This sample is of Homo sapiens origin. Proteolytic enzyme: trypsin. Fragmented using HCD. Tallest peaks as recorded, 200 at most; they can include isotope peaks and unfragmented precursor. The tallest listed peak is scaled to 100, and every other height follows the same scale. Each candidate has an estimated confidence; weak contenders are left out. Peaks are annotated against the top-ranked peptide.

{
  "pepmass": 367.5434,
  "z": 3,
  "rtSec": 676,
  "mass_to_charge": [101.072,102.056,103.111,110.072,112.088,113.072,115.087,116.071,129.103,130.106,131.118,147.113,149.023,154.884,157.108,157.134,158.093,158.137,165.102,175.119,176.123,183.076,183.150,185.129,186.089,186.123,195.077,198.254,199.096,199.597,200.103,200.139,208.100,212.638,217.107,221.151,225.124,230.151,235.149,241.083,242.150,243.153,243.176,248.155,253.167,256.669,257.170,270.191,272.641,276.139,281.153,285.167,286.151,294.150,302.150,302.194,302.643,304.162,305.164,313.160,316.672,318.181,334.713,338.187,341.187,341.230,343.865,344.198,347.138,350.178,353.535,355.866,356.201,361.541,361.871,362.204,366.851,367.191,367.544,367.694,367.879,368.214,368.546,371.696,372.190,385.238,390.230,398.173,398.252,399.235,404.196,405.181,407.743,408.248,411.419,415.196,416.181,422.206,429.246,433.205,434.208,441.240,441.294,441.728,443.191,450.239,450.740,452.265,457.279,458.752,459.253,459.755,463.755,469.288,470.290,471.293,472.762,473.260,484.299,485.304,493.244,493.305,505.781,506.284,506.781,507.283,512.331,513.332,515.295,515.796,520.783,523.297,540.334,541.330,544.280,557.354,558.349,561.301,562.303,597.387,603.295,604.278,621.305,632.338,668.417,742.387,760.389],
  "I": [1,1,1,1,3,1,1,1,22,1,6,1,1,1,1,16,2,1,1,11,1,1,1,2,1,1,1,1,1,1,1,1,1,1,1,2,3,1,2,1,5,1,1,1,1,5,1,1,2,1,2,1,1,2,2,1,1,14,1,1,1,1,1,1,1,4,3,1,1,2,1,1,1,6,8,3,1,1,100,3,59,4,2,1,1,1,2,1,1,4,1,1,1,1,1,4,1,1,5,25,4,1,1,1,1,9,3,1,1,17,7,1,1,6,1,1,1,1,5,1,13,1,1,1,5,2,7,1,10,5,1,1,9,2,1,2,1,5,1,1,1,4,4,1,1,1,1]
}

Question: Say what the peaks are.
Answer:
ion	m/z
y1+ +R	175.119
y2+ +E	304.162
y3+ +E	433.205
y3++	217.107
y4+ +K	561.301
y4++	281.153
y5+ +A	632.338
y5++	316.672
y6+ +Q	760.389
y7++ +R	458.752
y8++ +I	515.295
y8+++	343.865
b2+ +AI	185.129
b3+ +R	341.230
b4+ +Q	469.288
b4++	235.149
b6+ +AK	668.417
b6++	334.713
b7++ +E	399.235
b8++ +E	463.755
y1-H2O+	157.108
y1-NH3+	158.093
y2-H2O+	286.151
y3-H2O+	415.196
y3-NH3+	416.181
y3-H2O++	208.100
y4-NH3+	544.280
y4-NH3++	272.641
y6-H2O+	742.387
y6-H2O++	371.696
y6-NH3++	372.190
y7-NH3++	450.239
y8-NH3++	506.781
b4-NH3+	452.265
b5-NH3+	523.297
b7-H2O++	390.230
a2+	157.134
a4+	441.294
precursor-H2O+++	361.541
precursor-NH3+++	361.871
precursor+++	367.544
internal-QA	200.103
internal-AK	200.139
internal-RQ-CO	257.170
internal-IR	270.191
internal-RQ	285.167
internal-IRQ	398.252
internal-RQAK	484.299
imm(Q)	101.072
imm(E)	102.056
imm(R-NH3)	112.088
a2+ 13C	158.137
y1+ 13C	176.123
y2+ 13C	305.164
y8+++ 13C	344.198
precursor-NH3+++ 13C	362.204
precursor+++ 13C	367.879
precursor+++ 13C2	368.214
precursor+++ 13C3	368.546
y3+ 13C	434.208
y7-NH3++ 13C	450.740
y7++ 13C	459.253
y7++ 13C2	459.755
b4+ 13C	470.290
b4+ 13C2	471.293
internal-RQAK 13C	485.304
y8-NH3++ 13C	507.283
y8++ 13C	515.796
y4+ 13C	562.303

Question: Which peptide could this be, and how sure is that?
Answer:
1) AIRQAKEER, 0.90